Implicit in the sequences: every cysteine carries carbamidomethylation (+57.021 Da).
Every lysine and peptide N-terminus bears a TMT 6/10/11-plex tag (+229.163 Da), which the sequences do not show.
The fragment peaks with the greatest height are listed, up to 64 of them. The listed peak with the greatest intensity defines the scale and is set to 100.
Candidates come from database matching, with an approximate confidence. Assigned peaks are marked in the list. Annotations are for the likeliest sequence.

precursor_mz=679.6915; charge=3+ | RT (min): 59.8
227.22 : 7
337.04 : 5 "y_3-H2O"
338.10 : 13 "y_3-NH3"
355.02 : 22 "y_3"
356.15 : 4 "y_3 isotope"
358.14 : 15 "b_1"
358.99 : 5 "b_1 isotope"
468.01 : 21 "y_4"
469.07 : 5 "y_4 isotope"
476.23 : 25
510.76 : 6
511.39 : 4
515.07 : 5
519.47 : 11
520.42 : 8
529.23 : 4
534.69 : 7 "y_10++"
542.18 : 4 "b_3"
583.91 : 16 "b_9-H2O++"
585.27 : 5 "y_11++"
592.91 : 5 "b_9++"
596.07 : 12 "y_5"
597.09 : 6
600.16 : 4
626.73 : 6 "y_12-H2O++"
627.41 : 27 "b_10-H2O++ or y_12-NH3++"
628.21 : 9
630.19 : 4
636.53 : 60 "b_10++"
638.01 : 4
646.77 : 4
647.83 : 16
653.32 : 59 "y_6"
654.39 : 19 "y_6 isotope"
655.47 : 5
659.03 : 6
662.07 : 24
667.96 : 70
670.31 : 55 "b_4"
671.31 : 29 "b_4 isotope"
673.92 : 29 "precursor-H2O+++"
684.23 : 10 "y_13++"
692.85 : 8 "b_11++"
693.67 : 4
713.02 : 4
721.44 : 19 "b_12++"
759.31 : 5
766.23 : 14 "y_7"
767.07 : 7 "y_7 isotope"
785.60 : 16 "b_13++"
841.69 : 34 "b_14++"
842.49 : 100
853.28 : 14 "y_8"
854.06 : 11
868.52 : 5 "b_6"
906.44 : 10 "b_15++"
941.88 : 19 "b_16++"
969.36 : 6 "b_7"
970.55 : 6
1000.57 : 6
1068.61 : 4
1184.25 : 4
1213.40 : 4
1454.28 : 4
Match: QPSQPTTSQSLGQLQAH [secure]
Molecular formula: C83[13C]4H142N25[15N]O30
Mass error: +1.8 ppm
Intensity explained: 61%
Cleavages seen: 13 of 16
Peptide ends: one end was not made by the enzyme

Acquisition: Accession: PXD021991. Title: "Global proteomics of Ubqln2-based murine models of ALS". The study's record names Homo sapiens and Mus musculus. The sample: material: hippocampus; tmt channels: Ubqln2 knockout and wild type littermates mixed; method: TMT10-plex SPS-MS3, Orbitrap Fusion; fraction: 11. Proteins were subjected to digestion with trypsin. Fragmentation: CID. Low-resolution MS/MS; allow 0.5 m/z on fragment masses.